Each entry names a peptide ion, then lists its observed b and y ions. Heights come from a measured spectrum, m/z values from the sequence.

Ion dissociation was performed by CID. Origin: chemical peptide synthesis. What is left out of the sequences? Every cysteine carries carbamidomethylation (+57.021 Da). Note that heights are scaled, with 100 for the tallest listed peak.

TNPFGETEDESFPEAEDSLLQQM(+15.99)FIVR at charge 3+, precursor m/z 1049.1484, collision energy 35
313.151[1] = b(3)
341.191[2] = y(5)^2
387.271[8] = y(3)
405.221[3] = y(6)^2
460.219[7] = b(4)
469.250[10] = y(7)^2
517.241[4] = b(5)
534.340[25] = y(4)
582.334[2] = y(9)^2
625.850[7] = y(10)^2
646.283[15] = b(6)
681.375[24] = y(5)
683.363[9] = y(11)^2
747.331[8] = b(7)
783.403[9] = y(13)^2
809.434[49] = y(6)
876.373[18] = b(8)
896.451[100] = y(15)^2
937.492[71] = y(7)
969.985[26] = y(16)^2
991.400[23] = b(9)
1013.501[40] = y(17)^2
1050.576[1] = y(8)
1078.022[12] = y(18)^2
1120.443[34] = b(10)
1135.536[14] = y(19)^2
1163.661[19] = y(9)
1207.475[30] = b(11)
1250.581[29] = y(21)^2
1250.693[29] = y(10)
1343.613[22] = y(23)^2
1354.543[90] = b(12)
1365.719[11] = y(11)
1451.596[9] = b(13)
1465.674[11] = y(25)^2
1494.762[6] = y(12)
1522.695[1] = y(26)^2
1565.799[3] = y(13)
1580.639[9] = b(14)
1651.676[9] = b(15)
1694.842[1] = y(14)
1780.718[7] = b(16)
1791.895[2] = y(15)
1895.745[1] = b(17)
1982.777[3] = b(18)

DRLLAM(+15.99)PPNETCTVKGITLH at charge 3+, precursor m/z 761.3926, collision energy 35
242.150[1] = y(4)^2
269.161[4] = y(2)
272.135[3] = b(2)
285.174[1] = b(5)^2
334.708[1] = y(6)^2
358.692[2] = b(6)^2
370.208[6] = y(3)
384.242[2] = y(7)^2
385.219[3] = b(3)
407.218[1] = b(7)^2
434.766[2] = y(8)^2
483.293[2] = y(4)
498.303[7] = b(4)
514.781[6] = y(9)^2
540.314[17] = y(5)
565.305[12] = y(10)^2
569.341[18] = b(5)
577.287[3] = b(10)^2
627.811[5] = b(11)^2
629.827[5] = y(11)^2
668.409[18] = y(6)
707.826[14] = b(12)^2
716.376[100] = b(6)
767.477[5] = y(7)
783.901[52] = y(14)^2
807.884[5] = b(14)^2
813.429[4] = b(7)
857.419[5] = y(15)^2
868.525[13] = y(8)
892.937[3] = y(16)^2
900.443[9] = b(16)^2
910.482[3] = b(8)
949.479[4] = y(17)^2
956.985[9] = b(17)^2
1006.021[4] = y(18)^2
1007.508[8] = b(18)^2
1024.524[7] = b(9)
1028.556[13] = y(9)
1064.050[30] = b(19)^2
1129.603[7] = y(10)
1153.567[8] = b(10)
1254.615[4] = b(11)
1258.646[2] = y(11)
1372.689[1] = y(12)
1414.645[3] = b(12)
1469.742[2] = y(13)
1515.693[1] = b(13)
1566.794[1] = y(14)
1614.761[7] = b(14)
1742.856[1] = b(15)
1912.962[1] = b(17)

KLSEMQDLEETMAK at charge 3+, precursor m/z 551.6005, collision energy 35
175.099[1] = y(3)^2
218.150[6] = y(2)
242.186[4] = b(2)
290.144[1] = y(5)^2
295.154[1] = b(5)^2
329.218[2] = b(3)
349.190[7] = y(3)
354.665[6] = y(6)^2
359.184[11] = b(6)^2
411.207[14] = y(7)^2
416.697[22] = b(7)^2
450.238[20] = y(4)
458.261[11] = b(4)
468.721[9] = y(8)^2
473.239[55] = b(8)^2
532.750[6] = y(9)^2
537.760[38] = b(9)^2
579.281[50] = y(5)
589.301[19] = b(5)
598.270[5] = y(10)^2
602.282[17] = b(10)^2
652.806[9] = b(11)^2
706.308[8] = y(12)^2
708.323[100] = y(6)
717.360[11] = b(6)
718.326[14] = b(12)^2
753.844[21] = b(13)^2
762.850[6] = y(13)^2
821.407[9] = y(7)
832.387[29] = b(7)
936.434[15] = y(8)
945.471[8] = b(8)
1064.493[1] = y(9)
1074.514[2] = b(9)
1195.533[1] = y(10)

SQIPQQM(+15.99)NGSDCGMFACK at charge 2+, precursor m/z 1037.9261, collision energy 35
307.143[1] = y(2)
329.182[1] = b(3)
378.181[1] = y(3)
426.235[1] = b(4)
525.249[3] = y(4)
538.204[1] = y(9)^2
554.293[1] = b(5)
656.289[1] = y(5)
682.352[1] = b(6)
697.254[1] = y(12)^2
713.311[2] = y(6)
761.283[1] = y(13)^2
825.312[1] = y(14)^2
829.387[1] = b(7)
873.839[100] = y(15)^2
930.381[17] = y(16)^2
943.430[1] = b(8)
988.369[3] = y(8)
994.410[1] = y(17)^2
1000.452[1] = b(9)
1075.401[1] = y(9)
1087.484[1] = b(10)
1132.422[3] = y(10)
1202.511[1] = b(11)
1246.465[2] = y(11)
1362.541[1] = b(12)
1393.500[3] = y(12)
1419.563[1] = b(13)
1521.559[1] = y(13)
1550.603[1] = b(14)
1649.618[1] = y(14)
1697.672[1] = b(15)
1746.670[4] = y(15)
1768.709[1] = b(16)
1928.739[1] = b(17)

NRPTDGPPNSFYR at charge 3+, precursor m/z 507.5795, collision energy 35
175.119[7] = y(1)
235.130[1] = b(4)^2
243.129[3] = y(3)^2
271.151[30] = b(2)
286.645[3] = y(4)^2
292.643[1] = b(5)^2
321.154[10] = b(6)^2
338.182[13] = y(2)
368.204[2] = b(3)
369.680[100] = b(7)^2
392.193[17] = y(6)^2
418.206[20] = b(8)^2
440.719[47] = y(7)^2
469.230[37] = y(8)^2
469.252[37] = b(4)
475.228[19] = b(9)^2
485.251[32] = y(3)
518.744[7] = b(10)^2
572.283[31] = y(4)
577.267[2] = y(10)^2
584.279[21] = b(5)
592.278[5] = b(11)^2
625.794[57] = y(11)^2
641.300[83] = b(6)
673.810[13] = b(12)^2
686.326[23] = y(5)
703.844[9] = y(12)^2
738.353[8] = b(7)
783.378[100] = y(6)
835.406[1] = b(8)
880.431[4] = y(7)
937.453[1] = y(8)
949.449[1] = b(9)

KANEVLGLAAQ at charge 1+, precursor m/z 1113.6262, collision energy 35
402.235[1] = y(4)
443.225[1] = b(4)
459.256[1] = y(5)
542.293[11] = b(5)
572.340[3] = y(6)
655.377[15] = b(6)
671.409[1] = y(7)
712.399[7] = b(7)
800.451[1] = y(8)
825.483[59] = b(8)
896.520[68] = b(9)
914.494[2] = y(9)
967.557[100] = b(10)
985.531[5] = y(10)